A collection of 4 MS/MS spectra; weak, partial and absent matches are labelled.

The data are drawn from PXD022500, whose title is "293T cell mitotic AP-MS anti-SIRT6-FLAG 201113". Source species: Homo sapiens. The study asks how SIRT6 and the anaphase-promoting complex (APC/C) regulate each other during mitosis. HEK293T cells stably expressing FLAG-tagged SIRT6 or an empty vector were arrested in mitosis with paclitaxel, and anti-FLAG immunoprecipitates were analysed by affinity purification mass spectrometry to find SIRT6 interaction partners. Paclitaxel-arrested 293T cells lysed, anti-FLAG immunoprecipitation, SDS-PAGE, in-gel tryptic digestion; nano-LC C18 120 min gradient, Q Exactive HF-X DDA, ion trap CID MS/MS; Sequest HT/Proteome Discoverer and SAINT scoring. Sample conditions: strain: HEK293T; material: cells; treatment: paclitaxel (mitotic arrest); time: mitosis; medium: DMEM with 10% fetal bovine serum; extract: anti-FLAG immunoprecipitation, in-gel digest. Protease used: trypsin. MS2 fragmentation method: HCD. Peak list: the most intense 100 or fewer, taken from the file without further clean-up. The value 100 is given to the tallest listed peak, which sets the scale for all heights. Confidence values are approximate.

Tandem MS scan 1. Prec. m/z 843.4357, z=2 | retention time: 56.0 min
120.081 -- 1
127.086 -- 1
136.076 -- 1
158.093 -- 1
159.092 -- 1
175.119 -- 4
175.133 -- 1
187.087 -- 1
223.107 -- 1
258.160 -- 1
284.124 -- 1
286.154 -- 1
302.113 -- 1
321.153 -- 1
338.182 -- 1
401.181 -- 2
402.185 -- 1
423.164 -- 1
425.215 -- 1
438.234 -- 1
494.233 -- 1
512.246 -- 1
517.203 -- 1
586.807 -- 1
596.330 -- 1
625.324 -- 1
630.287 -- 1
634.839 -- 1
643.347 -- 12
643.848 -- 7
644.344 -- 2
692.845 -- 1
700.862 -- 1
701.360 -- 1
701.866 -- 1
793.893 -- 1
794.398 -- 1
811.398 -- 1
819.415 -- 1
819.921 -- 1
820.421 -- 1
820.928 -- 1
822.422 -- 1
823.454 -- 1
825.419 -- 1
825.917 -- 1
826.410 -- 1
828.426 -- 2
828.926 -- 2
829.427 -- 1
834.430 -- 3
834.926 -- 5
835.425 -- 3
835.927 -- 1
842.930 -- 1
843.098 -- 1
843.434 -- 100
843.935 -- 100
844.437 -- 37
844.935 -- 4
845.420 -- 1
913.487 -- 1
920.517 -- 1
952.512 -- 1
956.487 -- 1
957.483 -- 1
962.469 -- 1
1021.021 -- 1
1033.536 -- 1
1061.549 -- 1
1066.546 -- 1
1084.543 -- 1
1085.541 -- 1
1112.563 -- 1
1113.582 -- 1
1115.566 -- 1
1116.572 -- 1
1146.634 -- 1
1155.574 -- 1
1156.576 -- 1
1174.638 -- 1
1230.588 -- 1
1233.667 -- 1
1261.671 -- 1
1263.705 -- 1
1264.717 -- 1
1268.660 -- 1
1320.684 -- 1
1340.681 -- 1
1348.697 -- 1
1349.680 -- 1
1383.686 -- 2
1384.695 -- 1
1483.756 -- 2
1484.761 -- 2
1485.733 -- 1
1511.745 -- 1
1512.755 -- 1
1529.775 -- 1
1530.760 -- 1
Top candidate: unassigned

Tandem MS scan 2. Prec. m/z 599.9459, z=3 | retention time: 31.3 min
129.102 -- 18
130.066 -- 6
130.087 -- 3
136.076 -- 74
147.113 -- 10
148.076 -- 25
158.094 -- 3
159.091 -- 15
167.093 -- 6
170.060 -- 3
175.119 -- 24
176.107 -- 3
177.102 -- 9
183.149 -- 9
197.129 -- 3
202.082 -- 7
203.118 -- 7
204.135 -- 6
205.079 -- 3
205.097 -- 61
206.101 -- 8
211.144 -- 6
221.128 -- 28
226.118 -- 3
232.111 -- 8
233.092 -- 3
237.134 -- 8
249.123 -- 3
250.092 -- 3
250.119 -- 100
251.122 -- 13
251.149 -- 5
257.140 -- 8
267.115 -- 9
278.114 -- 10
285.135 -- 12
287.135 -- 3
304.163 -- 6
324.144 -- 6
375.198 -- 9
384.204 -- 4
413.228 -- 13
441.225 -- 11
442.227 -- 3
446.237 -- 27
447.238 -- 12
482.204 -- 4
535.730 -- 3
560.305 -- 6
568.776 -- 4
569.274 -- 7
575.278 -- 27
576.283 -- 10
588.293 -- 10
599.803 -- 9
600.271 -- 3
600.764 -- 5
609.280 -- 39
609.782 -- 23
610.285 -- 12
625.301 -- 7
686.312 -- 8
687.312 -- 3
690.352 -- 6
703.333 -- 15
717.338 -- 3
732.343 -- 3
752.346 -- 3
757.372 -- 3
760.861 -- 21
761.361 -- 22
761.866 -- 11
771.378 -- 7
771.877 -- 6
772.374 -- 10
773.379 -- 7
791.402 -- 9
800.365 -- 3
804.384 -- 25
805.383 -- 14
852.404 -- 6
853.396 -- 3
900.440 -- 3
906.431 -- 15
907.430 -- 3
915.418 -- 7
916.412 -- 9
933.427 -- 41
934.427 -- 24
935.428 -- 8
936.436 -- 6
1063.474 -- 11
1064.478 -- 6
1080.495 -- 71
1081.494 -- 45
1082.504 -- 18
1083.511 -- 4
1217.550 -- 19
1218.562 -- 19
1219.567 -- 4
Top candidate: [+57.0215]-GYGFVHFETQEAAER
Assignment confidence: fair, 70%
Other candidates: another sequence or form - speculative, 30%
Interpreted peaks: 175.119 is y_1; 304.163 is y_2; 375.198 is y_3; 446.237 is y_4; 575.278 is y_5; 703.333 is y_6; 804.384 is y_7; 933.427 is y_8; 1080.495 is y_9; 1217.550 is y_10; 609.280 is y_10 2+; 732.343 is y_12 2+; 760.861 is y_13 2+; 278.114 is b_2; 482.204 is b_4; 158.094 is y_1-NH3; 287.135 is y_2-NH3; 686.312 is y_6-NH3; 915.418 is y_8-H2O; 1063.474 is y_9-NH3; 752.346 is y_13-NH3 2+; 250.119 is a_2; 177.102 is int. GF-CO; 205.097 is int. GF; 237.134 is int. VH; 257.140 is int. HF-CO; 285.135 is int. HF; 384.204 is int. FVH; 441.225 is int. GFVH; 136.076 is imm Y; 206.101 is int. GF iso1; 251.122 is a_2 iso1; 442.227 is int. GFVH iso1; 447.238 is y_4 iso1; 576.283 is y_5 iso1; 609.782 is y_10 2+ iso1; 610.285 is y_10 2+ iso2; 687.312 is y_6-NH3 iso1; 761.361 is y_13 2+ iso1; 761.866 is y_13 2+ iso2; 805.383 is y_7 iso1; 934.427 is y_8 iso1; 935.428 is y_8 iso2; 936.436 is y_8 iso3; 1064.478 is y_9-NH3 iso1; 1081.494 is y_9 iso1; 1082.504 is y_9 iso2; 1083.511 is y_9 iso3; 1218.562 is y_10 iso1; 1219.567 is y_10 iso2

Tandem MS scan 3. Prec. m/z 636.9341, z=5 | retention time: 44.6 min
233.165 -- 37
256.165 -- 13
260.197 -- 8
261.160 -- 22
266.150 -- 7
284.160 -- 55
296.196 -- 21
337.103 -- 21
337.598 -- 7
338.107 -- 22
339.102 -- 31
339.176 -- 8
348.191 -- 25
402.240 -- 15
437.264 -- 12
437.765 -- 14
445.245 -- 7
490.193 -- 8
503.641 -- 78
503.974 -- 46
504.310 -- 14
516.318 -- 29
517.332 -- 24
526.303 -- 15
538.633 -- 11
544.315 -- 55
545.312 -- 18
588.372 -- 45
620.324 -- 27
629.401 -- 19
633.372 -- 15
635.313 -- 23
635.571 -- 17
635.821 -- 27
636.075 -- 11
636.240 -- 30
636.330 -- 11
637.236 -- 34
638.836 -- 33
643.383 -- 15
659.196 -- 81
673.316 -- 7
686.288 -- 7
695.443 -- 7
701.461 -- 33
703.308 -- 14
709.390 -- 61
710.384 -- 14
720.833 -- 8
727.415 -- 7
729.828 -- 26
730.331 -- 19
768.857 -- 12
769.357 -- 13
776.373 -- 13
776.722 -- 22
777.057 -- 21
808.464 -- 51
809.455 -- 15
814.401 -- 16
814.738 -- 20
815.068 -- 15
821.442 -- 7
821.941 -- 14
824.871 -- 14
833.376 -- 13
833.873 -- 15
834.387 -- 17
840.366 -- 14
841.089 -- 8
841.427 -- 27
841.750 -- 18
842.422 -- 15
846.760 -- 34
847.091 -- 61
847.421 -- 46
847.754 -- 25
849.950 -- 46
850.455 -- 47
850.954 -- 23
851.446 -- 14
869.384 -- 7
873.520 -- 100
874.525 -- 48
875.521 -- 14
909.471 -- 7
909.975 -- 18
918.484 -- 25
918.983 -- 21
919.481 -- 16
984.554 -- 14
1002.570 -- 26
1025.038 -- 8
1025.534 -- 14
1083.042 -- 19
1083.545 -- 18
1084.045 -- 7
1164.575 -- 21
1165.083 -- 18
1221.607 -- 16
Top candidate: FLSPVVPNYDNVHPNYH[+57.0215]KEPFLQQLK
Assignment confidence: tentative, 50%
Other candidates: FLSPVVPNYDNVH[+57.0215]PNYHKEPFLQQLK - speculative, 15%; another sequence or form - speculative, 35%
Interpreted peaks, taking the likeliest candidate: 260.197 is y_2; 516.318 is y_4; 629.401 is y_5; 873.520 is y_7; 437.264 is y_7 2+; 1002.570 is y_8; 849.950 is y_13 2+; 918.484 is y_14 2+; 1025.038 is y_16 2+; 814.401 is y_19 3+; 846.760 is y_20 3+; 261.160 is b_2; 348.191 is b_3; 445.245 is b_4; 544.315 is b_5; 643.383 is b_6; 984.554 is y_8-H2O; 841.427 is y_13-NH3 2+; 909.471 is y_14-H2O 2+; 909.975 is y_14-NH3 2+; 526.303 is b_5-H2O; 233.165 is a_2; 266.150 is int. SPV-H2O; 284.160 is int. SPV; 296.196 is int. PVV; 490.193 is int. PNYD; 703.308 is int. PNYDNV; 727.415 is int. PFLQQL; 814.738 is y_19 3+ iso1; 815.068 is y_19 3+ iso2; 847.091 is y_20 3+ iso1; 847.421 is y_20 3+ iso2; 847.754 is y_20 3+ iso3; 850.455 is y_13 2+ iso1; 850.954 is y_13 2+ iso2; 874.525 is y_7 iso1; 875.521 is y_7 iso2; 918.983 is y_14 2+ iso1; 919.481 is y_14 2+ iso2; 1025.534 is y_16 2+ iso1

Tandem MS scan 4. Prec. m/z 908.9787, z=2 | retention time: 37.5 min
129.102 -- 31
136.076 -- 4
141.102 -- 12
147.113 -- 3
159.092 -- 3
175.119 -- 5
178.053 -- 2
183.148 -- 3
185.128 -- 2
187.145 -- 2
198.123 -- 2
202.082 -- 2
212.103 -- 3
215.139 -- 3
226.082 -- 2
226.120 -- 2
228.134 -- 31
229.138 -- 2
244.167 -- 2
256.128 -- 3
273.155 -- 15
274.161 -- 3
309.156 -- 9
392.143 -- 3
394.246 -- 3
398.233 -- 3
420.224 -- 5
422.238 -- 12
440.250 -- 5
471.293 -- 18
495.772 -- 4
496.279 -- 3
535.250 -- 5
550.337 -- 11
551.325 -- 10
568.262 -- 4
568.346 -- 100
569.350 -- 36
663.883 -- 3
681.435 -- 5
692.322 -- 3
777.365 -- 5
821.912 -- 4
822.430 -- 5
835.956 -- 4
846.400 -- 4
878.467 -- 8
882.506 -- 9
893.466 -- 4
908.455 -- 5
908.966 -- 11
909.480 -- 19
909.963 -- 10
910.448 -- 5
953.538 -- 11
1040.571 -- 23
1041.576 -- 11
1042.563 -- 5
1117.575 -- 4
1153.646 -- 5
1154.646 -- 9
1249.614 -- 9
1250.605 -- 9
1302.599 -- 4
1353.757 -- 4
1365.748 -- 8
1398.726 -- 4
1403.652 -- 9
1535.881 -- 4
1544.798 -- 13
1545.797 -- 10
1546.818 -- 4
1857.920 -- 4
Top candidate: [+57.0215]-SKFDELSASNLPPNLK
Assignment confidence: tentative, 50%
Other candidates: SK[+57.0215]FDELSASNLPPNLK - speculative, 25%; another sequence or form - speculative, 25%
Interpreted peaks, taking the likeliest candidate: 147.113 is y_1; 471.293 is y_4; 568.346 is y_5; 681.435 is y_6; 882.506 is y_8; 953.538 is y_9; 1040.571 is y_10; 1153.646 is y_11; 1544.798 is y_14; 273.155 is b_2; 420.224 is b_3; 535.250 is b_4; 777.365 is b_6; 1249.614 is b_11; 129.102 is y_1-H2O; 551.325 is y_5-NH3; 256.128 is b_2-NH3; 846.400 is b_7-H2O; 202.082 is int. SN; 212.103 is int. PN; 228.134 is int. NL; 309.156 is int. PPN; 392.143 is int. FDE; 422.238 is int. NLPP; 229.138 is int. NL iso1; 274.161 is b_2 iso1; 569.350 is y_5 iso1; 1041.576 is y_10 iso1; 1545.797 is y_14 iso1